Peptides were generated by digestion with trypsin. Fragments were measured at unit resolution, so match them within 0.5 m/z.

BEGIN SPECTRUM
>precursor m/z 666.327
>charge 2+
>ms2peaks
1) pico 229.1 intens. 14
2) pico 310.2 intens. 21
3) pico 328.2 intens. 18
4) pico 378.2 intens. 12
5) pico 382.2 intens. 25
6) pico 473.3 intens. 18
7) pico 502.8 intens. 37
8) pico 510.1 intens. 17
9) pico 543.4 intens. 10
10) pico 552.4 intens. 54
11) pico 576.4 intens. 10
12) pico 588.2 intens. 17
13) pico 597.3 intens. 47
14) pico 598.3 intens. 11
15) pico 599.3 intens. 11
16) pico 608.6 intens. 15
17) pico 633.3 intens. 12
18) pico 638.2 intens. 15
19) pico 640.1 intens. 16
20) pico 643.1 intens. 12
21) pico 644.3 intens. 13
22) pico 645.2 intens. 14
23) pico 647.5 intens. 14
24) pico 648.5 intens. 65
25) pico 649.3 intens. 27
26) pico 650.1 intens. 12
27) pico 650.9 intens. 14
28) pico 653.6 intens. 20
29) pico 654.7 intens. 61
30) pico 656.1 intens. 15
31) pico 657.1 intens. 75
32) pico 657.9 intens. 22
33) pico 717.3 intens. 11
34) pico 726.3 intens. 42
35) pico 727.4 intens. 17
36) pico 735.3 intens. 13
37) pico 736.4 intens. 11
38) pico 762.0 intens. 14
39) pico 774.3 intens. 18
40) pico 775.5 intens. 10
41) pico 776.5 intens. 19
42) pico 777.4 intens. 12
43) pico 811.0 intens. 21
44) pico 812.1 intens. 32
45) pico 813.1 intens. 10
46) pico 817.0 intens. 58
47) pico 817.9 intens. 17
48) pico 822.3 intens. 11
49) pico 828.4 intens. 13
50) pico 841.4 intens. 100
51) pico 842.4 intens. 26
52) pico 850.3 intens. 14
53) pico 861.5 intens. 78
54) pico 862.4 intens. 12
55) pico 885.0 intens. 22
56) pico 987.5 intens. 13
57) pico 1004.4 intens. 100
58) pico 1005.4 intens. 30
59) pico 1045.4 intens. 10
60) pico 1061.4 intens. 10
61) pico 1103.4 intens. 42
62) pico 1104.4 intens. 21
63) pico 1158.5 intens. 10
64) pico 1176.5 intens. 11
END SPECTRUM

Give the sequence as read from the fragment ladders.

The neutral mass calculated from the precursor m/z 666.327 and charge 2+ is 1330.639 Da.

y series, read from the C-terminus, beginning at water plus a proton (19.018):
y? 382.2: +363.2 = residues left unassigned
y? 510.1: +127.9 = K/Q
y? 597.3: +87.2 = S
y? 726.3: +129.0 = E
y? 841.4: +115.1 = D
y? 1004.4: +163.0 = Y
y? 1103.4: +99.0 = V
The last y ion falls 228.2 short of MH+, which corresponds to a gap (could be D + L/I, or E + V, or M + P, or N + N, in either order)

b ladder from the N-terminus, baseline proton = 1.007:
b2 229.1: +228.1 = a gap (could be D + L/I, or E + V, or M + P, or N + N, in either order)
b3 328.2: +99.1 = V
b? 735.3: +407.1 = residues left unassigned
b? 822.3: +87.0 = S
b? 1176.5: +354.2 = residues left unassigned
Remaining mass between the last b ion and MH+ - H2O: 137.1 = H

b 1176.5 plus y 382.2 differs from the neutral mass plus two protons by 226.0 = a gap (could be E + P, or L/I + L/I, in either order)

Result: [228.1 Da]VYDES(K/Q)[226.0 Da]H, incomplete where a mass is shown.

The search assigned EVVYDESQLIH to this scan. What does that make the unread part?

228.1 Da is EV, whose residues add up to 228.111.
226.0 Da is LI, whose residues add up to 226.168.
Peptide mass: 1330.640 Da (calculated).

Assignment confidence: 0.99
Peak labels:
b2	229.1
b3-H2O	310.2
b3	328.2
y3	382.2
b4-H2O	473.3
y8^2	502.8
y4	510.1
y9^2	552.4
b5-H2O	588.2
y5	597.3
y5 M+1	598.3
prec-H2O^2	657.1
b6-H2O	717.3
y6	726.3
y6 M+1	727.4
b6	735.3
b7	822.3
y7	841.4
y7 M+1	842.4
y8	1004.4
y8 M+1	1005.4
b9-H2O	1045.4
y9	1103.4
y9 M+1	1104.4
b10-H2O	1158.5
b10	1176.5